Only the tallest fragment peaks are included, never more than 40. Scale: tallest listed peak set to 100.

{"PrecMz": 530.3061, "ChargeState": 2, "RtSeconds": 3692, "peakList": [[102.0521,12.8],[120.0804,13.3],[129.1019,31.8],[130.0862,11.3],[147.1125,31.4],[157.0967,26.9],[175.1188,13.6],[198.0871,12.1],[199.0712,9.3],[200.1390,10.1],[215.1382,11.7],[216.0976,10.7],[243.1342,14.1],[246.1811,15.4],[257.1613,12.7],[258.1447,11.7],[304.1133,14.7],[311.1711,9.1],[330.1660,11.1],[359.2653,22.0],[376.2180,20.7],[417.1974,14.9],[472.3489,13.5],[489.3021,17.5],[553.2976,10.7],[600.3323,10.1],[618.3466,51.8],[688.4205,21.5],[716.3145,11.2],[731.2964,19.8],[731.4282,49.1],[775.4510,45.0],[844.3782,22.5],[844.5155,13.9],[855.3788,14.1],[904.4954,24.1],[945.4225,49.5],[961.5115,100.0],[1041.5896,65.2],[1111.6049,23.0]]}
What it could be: {"QSIIELTQK": "confident"}
PTMs: none
Elemental formula: C46H82N12O16
Error: +0.4 ppm
Matched intensity: 35%
Bonds covered: 6 of 8
Protein: Dynein regulatory complex subunit 4 (g.20237, A0A1B6FRT5)
Protein positions: 122-130
Neutral mass: 1058.598 Da
Residues whose order the peaks leave open: Q1-S2, T7-Q8
Ions assigned: 618.3466 y5; 731.4282 y6; 129.1019 y1-H2O; 147.1125 y1; 376.2180 y3; 489.3021 y4; 844.5155 y7; 257.1613 y2-H2O; 198.0871 b2-H2O; 258.1447 y2-NH3; 130.0862 y1-NH3; 553.2976 b5-H2O; 216.0976 b2; 600.3323 y5-H2O; 199.0712 b2-NH3; 311.1711 b3-H2O

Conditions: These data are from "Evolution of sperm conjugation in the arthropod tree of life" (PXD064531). Conditions of this sample: organism: Cuerna striata; material: spermatostyles (pooled from several males); extract: SDS-PAGE gel slice, in-gel tryptic digest; fraction: gel slice 3. Proteolysis was carried out with trypsin. Instrument: Orbitrap Fusion Lumos.